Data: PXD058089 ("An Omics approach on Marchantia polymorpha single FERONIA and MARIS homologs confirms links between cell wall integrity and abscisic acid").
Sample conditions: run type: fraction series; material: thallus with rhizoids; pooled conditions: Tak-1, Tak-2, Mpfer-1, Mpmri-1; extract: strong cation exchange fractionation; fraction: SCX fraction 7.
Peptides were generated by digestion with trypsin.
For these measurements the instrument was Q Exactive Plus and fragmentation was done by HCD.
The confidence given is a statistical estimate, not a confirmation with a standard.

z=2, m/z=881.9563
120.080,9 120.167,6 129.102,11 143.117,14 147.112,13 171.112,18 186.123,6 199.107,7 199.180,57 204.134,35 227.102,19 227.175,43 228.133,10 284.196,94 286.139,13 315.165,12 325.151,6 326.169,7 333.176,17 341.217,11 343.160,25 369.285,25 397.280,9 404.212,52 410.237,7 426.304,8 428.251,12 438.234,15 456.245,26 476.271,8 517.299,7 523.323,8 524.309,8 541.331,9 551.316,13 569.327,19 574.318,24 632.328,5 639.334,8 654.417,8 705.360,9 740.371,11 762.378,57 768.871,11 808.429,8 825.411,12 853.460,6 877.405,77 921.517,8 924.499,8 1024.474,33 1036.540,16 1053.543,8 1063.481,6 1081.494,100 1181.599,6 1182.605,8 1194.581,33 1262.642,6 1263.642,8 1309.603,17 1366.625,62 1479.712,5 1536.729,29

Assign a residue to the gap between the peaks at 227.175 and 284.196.
Peak-to-peak difference 57.021; matches glycine (G), residue mass 57.021.

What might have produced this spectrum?
ILGLGDLGFN[Deamidated]GMGIAEGK
Confidence: high

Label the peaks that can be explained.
{"y11": 1081.494, "b3": 284.196, "y9": 877.405, "y14": 1366.625, "y8": 762.378, "a2": 199.180, "y4": 404.212, "b2": 227.175, "y2": 204.134, "y12": 1194.581, "y10": 1024.474, "y16": 1536.729, "a4": 369.285, "internal GLGD": 343.160, "y6": 574.318, "b6": 569.327, "internal LG": 171.112, "y13": 1309.603, "y3": 333.176, "internal LG-CO": 143.117, "internal LGD": 286.139, "y1": 147.112, "b6-H2O": 551.316, "y3-H2O": 315.165, "y17^2+": 825.411, "y1-H2O": 129.102, "internal LGLG": 341.217, "y16^2+": 768.871, "internal GLG": 228.133, "y7": 705.360, "F immonium": 120.080, "a6": 541.331, "b4": 397.280, "y5": 517.299, "y11-H2O": 1063.481, "y2-H2O": 186.123, "y15": 1479.712}